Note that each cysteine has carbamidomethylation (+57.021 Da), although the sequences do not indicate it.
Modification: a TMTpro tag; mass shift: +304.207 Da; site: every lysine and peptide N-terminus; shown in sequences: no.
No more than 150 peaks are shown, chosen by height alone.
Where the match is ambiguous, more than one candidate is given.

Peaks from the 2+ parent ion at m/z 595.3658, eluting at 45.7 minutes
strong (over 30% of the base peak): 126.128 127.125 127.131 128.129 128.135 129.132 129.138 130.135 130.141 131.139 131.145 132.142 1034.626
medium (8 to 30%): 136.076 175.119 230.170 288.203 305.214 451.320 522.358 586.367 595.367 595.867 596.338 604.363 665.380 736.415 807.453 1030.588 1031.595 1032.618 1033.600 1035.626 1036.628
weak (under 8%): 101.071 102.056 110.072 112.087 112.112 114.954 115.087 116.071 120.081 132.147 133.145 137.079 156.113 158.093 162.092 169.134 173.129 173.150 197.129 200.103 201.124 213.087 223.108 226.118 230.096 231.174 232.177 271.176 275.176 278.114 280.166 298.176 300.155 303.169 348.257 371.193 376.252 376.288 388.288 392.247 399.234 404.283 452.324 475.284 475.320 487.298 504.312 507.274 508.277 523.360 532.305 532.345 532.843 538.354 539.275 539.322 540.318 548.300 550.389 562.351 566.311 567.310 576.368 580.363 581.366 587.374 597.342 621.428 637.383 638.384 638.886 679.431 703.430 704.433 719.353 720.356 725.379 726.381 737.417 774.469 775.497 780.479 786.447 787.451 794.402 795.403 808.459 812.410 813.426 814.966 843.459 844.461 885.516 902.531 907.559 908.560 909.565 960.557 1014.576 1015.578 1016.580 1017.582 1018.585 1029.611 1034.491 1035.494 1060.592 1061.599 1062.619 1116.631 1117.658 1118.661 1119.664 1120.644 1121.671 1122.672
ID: VAEVAQIR [99%]
Chemical formula: C46[13C]7H93N13[15N]2O15 | Explained intensity: 66% | Cleavages seen: 7 of 7 | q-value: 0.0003 | Residues whose order the peaks leave open: none
Peaks accounted for: 175.119 (y1); 288.203 (y2); 487.298 (y4); 586.367 (y5); 786.447 (y7); 404.283 (b1); 475.320 (b2); 604.363 (b3); 703.430 (b4); 774.469 (b5); 902.531 (b6); 158.093 (y1-NH3); 271.176 (y2-NH3); 399.234 (y3-NH3); 376.288 (a1); 576.368 (a3); 595.367 (parent²⁺); 101.071 (imm. Q); 102.056 (imm. E); 112.087 (imm. R-NH3); 305.214 (intact tag); 126.128 (reporter); 127.125 (reporter); 127.131 (reporter); 128.129 (reporter); 128.135 (reporter); 129.132 (reporter); 129.138 (reporter); 130.135 (reporter); 130.141 (reporter); 131.139 (reporter); 131.145 (reporter); 132.142 (reporter); 132.147 (reporter); 133.145 (reporter); 587.374 (y5 M+1); 595.867 (parent²⁺ M+1); 704.433 (b4 M+1); 787.451 (y7 M+1)
Probably co-isolated: AYGESYNAVAK, 3+, precursor 594.33. Ions: 451.320 (y1); 522.358 (y2); 596.338 (b3); 621.428 (y3); 725.379 (b4); 812.410 (b5)

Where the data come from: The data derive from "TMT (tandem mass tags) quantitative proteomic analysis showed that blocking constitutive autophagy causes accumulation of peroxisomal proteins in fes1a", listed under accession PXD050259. Taxonomy: Arabidopsis thaliana. Experimental condition: material: seedlings; medium: MS solid medium. Cleaved with trypsin. The mass spectrometer used was Q Exactive HF, with HCD as the fragmentation method.